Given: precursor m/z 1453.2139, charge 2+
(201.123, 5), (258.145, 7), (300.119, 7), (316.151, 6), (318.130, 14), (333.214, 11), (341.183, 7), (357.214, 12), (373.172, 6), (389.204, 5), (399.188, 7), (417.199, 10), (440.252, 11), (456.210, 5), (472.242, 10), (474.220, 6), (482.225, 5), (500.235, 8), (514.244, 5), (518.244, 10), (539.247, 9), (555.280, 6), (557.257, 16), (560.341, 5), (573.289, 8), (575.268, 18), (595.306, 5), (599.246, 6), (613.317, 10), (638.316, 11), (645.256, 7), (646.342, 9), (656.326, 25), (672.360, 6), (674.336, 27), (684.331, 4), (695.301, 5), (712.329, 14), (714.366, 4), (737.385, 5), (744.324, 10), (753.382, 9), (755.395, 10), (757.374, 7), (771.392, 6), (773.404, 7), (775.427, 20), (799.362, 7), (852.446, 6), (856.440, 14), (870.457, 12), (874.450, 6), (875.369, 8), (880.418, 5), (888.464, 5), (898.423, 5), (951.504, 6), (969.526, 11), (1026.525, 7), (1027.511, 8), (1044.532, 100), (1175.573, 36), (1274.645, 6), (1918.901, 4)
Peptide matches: {"TTDVTGVVTLPEGTEMVMPGDNTNISVK": 0.99}
PTMs: none | Formula: C122H205N31O46S2 | Calculated mass: 2904.4096 Da | Precursor mass error: +1.2 ppm | Share of listed intensity explained: 67% | Protein match: Elongation factor Tu (tuf, P9WNN1) | Residues: 337-364 | Precursor neutral mass: 2904.413 Da
Assignments: 333.214 -> y3, 560.341 -> y5, 775.427 -> y7, 1044.532 -> y10, 1175.573 -> y11, 1274.645 -> y12, 1918.901 -> y18, 318.130 -> b3, 417.199 -> b4, 518.244 -> b5, 575.268 -> b6, 674.336 -> b7, 773.404 -> b8, 874.450 -> b9, 1026.525 -> y10-H2O, 1027.511 -> y10-NH3, 300.119 -> b3-H2O, 399.188 -> b4-H2O, 500.235 -> b5-H2O, 557.257 -> b6-H2O, 656.326 -> b7-H2O, 755.395 -> b8-H2O, 856.440 -> b9-H2O, 969.526 -> b10-H2O, 389.204 -> a4, 646.342 -> a7, 201.123 -> int VT, 258.145 -> int VTG, 316.151 -> int TDV, 357.214 -> int VTGV, 373.172 -> int DVTG, 599.246 -> int PGDNTN, 645.256 -> int PEGTEM

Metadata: In terms of species, the sample is from Mycobacterium tuberculosis H37Rv. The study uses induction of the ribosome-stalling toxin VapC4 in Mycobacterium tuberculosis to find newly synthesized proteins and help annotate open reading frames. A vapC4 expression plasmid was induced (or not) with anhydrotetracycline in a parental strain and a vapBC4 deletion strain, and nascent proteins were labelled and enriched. enzyme=trypsin. The instrument used was Orbitrap Eclipse.